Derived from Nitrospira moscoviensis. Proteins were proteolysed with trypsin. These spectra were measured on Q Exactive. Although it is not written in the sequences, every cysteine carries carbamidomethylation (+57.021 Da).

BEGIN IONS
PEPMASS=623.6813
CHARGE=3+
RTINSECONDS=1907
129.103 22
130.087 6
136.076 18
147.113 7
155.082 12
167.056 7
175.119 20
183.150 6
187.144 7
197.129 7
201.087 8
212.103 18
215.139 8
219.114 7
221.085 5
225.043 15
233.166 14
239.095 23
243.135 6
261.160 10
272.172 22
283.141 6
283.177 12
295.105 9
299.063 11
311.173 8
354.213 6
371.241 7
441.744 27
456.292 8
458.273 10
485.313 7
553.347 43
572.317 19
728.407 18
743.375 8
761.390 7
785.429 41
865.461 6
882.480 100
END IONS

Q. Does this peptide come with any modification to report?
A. No, there is none to report.

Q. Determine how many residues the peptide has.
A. It contains 18 residues.

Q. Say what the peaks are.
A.
int PG	155.082
y1	175.119
int TL-CO	187.144
int PV	197.129
int AE	201.087
int PGG	212.103
int TL	215.139
int FA	219.114
a2	233.166
b2	261.160
int PGGV	311.173
y3-NH3	354.213
y3	371.241
y9^2+	441.744
y4	458.273
y5	572.317
y7	728.407
b7-H2O	743.375
b7	761.390
y8	785.429
y9-NH3	865.461
y9	882.480

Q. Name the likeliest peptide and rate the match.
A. LFAEAQTLIPGGVNSPVR
Certainty: 99%
Next best: none in contention